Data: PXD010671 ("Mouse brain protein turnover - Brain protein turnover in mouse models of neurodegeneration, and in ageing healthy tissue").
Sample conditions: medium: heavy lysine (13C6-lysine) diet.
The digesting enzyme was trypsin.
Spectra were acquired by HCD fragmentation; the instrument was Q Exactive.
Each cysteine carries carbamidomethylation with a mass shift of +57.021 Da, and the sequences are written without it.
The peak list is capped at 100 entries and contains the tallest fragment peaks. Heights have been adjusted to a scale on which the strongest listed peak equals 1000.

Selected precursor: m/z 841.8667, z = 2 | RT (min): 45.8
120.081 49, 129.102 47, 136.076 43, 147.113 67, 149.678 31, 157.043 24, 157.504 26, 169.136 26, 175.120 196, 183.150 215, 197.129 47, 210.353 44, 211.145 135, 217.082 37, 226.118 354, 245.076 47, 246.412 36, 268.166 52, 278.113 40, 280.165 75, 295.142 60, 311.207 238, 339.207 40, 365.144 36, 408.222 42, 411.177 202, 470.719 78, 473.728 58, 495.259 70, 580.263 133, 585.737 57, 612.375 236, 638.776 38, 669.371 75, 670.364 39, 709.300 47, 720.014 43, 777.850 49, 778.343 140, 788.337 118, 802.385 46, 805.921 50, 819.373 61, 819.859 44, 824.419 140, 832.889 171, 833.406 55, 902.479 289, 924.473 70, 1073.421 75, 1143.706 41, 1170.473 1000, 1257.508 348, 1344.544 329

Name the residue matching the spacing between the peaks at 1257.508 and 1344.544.
It works out to 87.036, which fits serine (S) (residue mass 87.032).

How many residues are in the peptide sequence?
15 amino acid residues.

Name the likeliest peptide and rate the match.
AGPLSSPGCFECCIK (very strong, 99%)

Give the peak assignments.
120.081: immonium F, 129.102: y1-H2O, 147.113: y1, 183.150: internal PL-CO, 211.145: internal PL, 226.118: b3, 268.166: internal GPL, 311.207: a4, 339.207: b4, 408.222: b5-H2O, 495.259: b6-H2O, 580.263: y4, 585.737: y9²⁺, 709.300: y5, 777.850: y13²⁺, 1073.421: y8, 1170.473: y9, 1257.508: y10, 1344.544: y11

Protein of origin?
Neuronal membrane glycoprotein M6-b (Gpm6b, P35803), residues 54 to 68.